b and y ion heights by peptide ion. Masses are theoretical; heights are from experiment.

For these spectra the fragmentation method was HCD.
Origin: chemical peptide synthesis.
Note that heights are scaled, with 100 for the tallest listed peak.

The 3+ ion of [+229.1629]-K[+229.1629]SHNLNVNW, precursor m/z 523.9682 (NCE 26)
205.0972 = 15 [y1] | 319.1401 = 13 [y2] | 406.2632 = 4 [b3^2] | 463.2846 = 10 [b4^2] | 519.8267 = 20 [b5^2] |
576.8481 = 84 [b6^2] | 626.3823 = 73 [b7^2] | 683.4038 = 100 [b8^2]

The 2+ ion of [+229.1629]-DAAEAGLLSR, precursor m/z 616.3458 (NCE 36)
175.1190 = 33 [y1] | 262.1510 = 7 [y2] | 345.1971 = 30 [b1] | 375.2350 = 3 [y3] | 416.2343 = 17 [b2] |
487.2714 = 18 [b3] | 545.3406 = 7 [y5] | 687.3511 = 19 [b5] | 744.3726 = 100 [b6] | 816.4574 = 15 [y8] |
857.4566 = 58 [b7] | 887.4945 = 61 [y9] | 970.5406 = 14 [b8] | 1057.5728 = 14 [b9]

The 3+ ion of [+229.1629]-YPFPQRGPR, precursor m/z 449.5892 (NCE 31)
175.1190 = 13 [y1] | 243.1508 = 2 [y4^2] | 272.1717 = 3 [y2] | 329.1932 = 19 [y3] | 355.7065 = 11 [y6^2] |
393.2336 = 100 [b1] | 477.7670 = 53 [y8^2] | 485.2943 = 2 [y4] | 490.2863 = 8 [b2] | 509.7872 = 10 [b6^2] |
538.2980 = 4 [b7^2] | 586.8243 = 11 [b8^2] | 613.3528 = 2 [y5] | 637.3547 = 52 [b3] | 710.4056 = 7 [y6] |
857.4741 = 1 [y7] | 862.4661 = 2 [b5] | 954.5268 = 3 [y8]

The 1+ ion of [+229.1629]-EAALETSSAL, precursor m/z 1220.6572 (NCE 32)
359.2128 = 41 [b1] | 430.2499 = 49 [b2] | 501.2870 = 100 [b3] | 614.3711 = 73 [b4] | 743.4137 = 85 [b5] |
844.4614 = 36 [b6] | 931.4934 = 20 [b7] | 1018.5255 = 19 [b8] | 1089.5625 = 14 [b9]

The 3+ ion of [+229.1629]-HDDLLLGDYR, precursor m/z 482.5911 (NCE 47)
175.1190 = 27 [y1] | 184.1182 = 16 [b1^2] | 241.6317 = 18 [b2^2] | 299.1451 = 52 [b3^2] | 338.1823 = 97 [y2] |
367.2291 = 25 [b1] | 453.2092 = 2 [y3] | 482.2561 = 23 [b2] | 510.2307 = 8 [y4] | 597.2830 = 100 [b3] |
623.3148 = 9 [y5] | 710.3671 = 11 [b4] | 736.3988 = 2 [y6]

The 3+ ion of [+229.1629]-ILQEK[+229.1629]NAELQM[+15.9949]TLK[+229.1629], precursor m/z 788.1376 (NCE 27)
343.2543 = 35 [b1] | 369.2251 = 3 [y4^2] | 376.2757 = 48 [y1] | 433.2544 = 5 [y5^2] | 456.3383 = 14 [b2] |
489.3598 = 30 [y2] | 489.7964 = 4 [y6^2] | 535.8524 = 11 [b5^2] | 584.3969 = 9 [b3] | 590.4075 = 31 [y3] |
592.8738 = 23 [b6^2] | 628.3923 = 37 [b7^2] | 692.9136 = 100 [b8^2] | 713.4395 = 12 [b4] | 737.4429 = 24 [y4] |
749.4557 = 76 [b9^2] | 813.4850 = 70 [b10^2] | 825.4866 = 16 [y10^2] | 865.5015 = 15 [y5] | 887.0027 = 14 [b11^2] |
890.0079 = 5 [y11^2] | 937.5265 = 11 [b12^2] | 954.0372 = 9 [y12^2] | 978.5855 = 19 [y6] | 994.0685 = 6 [b13^2] |
1010.5793 = 17 [y13^2] | 1107.6282 = 3 [y7] | 1178.6653 = 3 [y8] | 1384.8201 = 2 [b8]

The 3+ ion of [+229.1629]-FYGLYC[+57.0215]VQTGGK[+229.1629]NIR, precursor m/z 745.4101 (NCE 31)
175.1190 = 50 [y1] | 377.2386 = 50 [b1] | 487.8009 = 14 [y7^2] | 540.3019 = 29 [b2] | 551.8301 = 21 [y8^2] |
597.3234 = 21 [b3] | 601.3644 = 21 [y9^2] | 681.3797 = 29 [y10^2] | 710.4075 = 86 [b4] | 762.9113 = 21 [y11^2] |
819.4534 = 14 [y12^2] | 847.9641 = 57 [y13^2] | 873.4708 = 64 [b5] | 929.4958 = 100 [y14^2] | 974.0135 = 29 [b13^2] |
974.5944 = 50 [y7] | 1030.5557 = 43 [b14^2] | 1033.5015 = 43 [b6] | 1102.6531 = 36 [y8] | 1132.5698 = 21 [b7] |
1201.7214 = 14 [y9] | 1361.7521 = 14 [y10]

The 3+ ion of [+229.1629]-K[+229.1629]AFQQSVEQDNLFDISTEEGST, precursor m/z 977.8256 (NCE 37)
120.0655 = 5 [y1] | 207.0975 = 5 [y2] | 393.1616 = 3 [y4] | 403.2704 = 4 [b3^2] | 467.2997 = 7 [b4^2] |
531.3290 = 22 [b5^2] | 574.8450 = 42 [b6^2] | 587.4281 = 10 [b1] | 624.3793 = 42 [b7^2] | 658.4652 = 4 [b2] |
688.9006 = 48 [b8^2] | 752.9298 = 26 [b9^2] | 805.5336 = 8 [b3] | 810.4433 = 71 [b10^2] | 867.4648 = 100 [b11^2] |
924.0068 = 34 [b12^2] | 933.5922 = 8 [b4] | 997.5410 = 5 [b13^2] | 1055.0544 = 32 [b14^2] | 1061.6508 = 8 [b5] |
1148.6829 = 7 [b6] | 1247.7512 = 8 [b7] | 1376.7938 = 8 [b8]

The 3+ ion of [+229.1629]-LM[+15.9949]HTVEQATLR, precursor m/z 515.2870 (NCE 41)
175.1190 = 68 [y1] | 288.2030 = 11 [y2] | 314.1779 = 41 [b3^2] | 343.2543 = 63 [b1] | 364.7018 = 21 [b4^2] |
389.2507 = 20 [y3] | 414.2360 = 3 [b5^2] | 460.2878 = 36 [y4] | 478.7573 = 3 [b6^2] | 490.2897 = 58 [b2] |
542.7866 = 2 [b7^2] | 588.3464 = 65 [y5] | 627.3486 = 15 [b3] | 685.3710 = 2 [b10^2] | 717.3890 = 100 [y6] |
728.3962 = 5 [b4] | 816.4574 = 58 [y7] | 827.4647 = 2 [b5] | 917.5051 = 23 [y8]

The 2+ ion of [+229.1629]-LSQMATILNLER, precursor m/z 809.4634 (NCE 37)
175.1190 = 100 [y1] | 304.1616 = 9 [y2] | 343.2543 = 72 [b1] | 417.2456 = 11 [y3] | 430.2863 = 34 [b2] |
465.2744 = 1 [y8^2] | 531.2885 = 12 [y4] | 558.3448 = 46 [b3] | 644.3726 = 18 [y5] | 689.3854 = 41 [b4] |
757.4567 = 12 [y6] | 760.4225 = 42 [b5] | 858.5043 = 21 [y7] | 861.4702 = 77 [b6] | 929.5414 = 35 [y8] |
974.5542 = 43 [b7] | 1060.5819 = 34 [y9] | 1087.6383 = 24 [b8] | 1188.6405 = 23 [y10] | 1201.6812 = 21 [b9] |
1275.6726 = 100 [y11] | 1314.7653 = 6 [b10] | 1443.8079 = 19 [b11]

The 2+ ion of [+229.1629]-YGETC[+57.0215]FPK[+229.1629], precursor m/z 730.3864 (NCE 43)
376.2757 = 27 [y1] | 393.2336 = 27 [b1] | 450.2550 = 16 [b2] | 473.3285 = 100 [y2] | 579.2976 = 37 [b3] |
620.3969 = 13 [y3] | 680.3453 = 19 [b4] | 780.4276 = 5 [y4] | 840.3759 = 26 [b5] | 881.4752 = 4 [y5] |
987.4443 = 7 [b6] | 1067.5393 = 4 [y7]

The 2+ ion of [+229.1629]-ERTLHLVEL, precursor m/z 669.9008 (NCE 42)
132.1019 = 3 [y1] | 261.1445 = 1 [y2] | 359.2128 = 3 [b1] | 365.2265 = 4 [b4^2] | 412.7475 = 3 [y7^2] |
433.7559 = 100 [b5^2] | 473.2970 = 3 [y4] | 490.2979 = 43 [b6^2] | 490.7980 = 14 [y8^2] | 515.3139 = 2 [b2] |
539.8322 = 12 [b7^2] | 604.3535 = 6 [b8^2] | 616.3616 = 2 [b3] | 729.4457 = 8 [b4] | 866.5046 = 15 [b5] |
979.5886 = 2 [b6] | 980.5887 = 1 [y8]

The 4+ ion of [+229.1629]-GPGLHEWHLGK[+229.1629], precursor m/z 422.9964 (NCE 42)
287.1917 = 32 [b1] | 342.2237 = 5 [y4^2] | 346.2081 = 19 [b5^2] | 376.2757 = 12 [y1] | 384.2444 = 5 [b2] |
410.7294 = 15 [b6^2] | 433.2972 = 100 [y2] | 441.2659 = 62 [b3] | 503.7690 = 1 [b7^2] | 546.3813 = 29 [y3] |
554.3500 = 48 [b4] | 683.4402 = 4 [y4] | 691.4089 = 6 [b5] | 820.4515 = 6 [b6] | 1006.5308 = 1 [b7]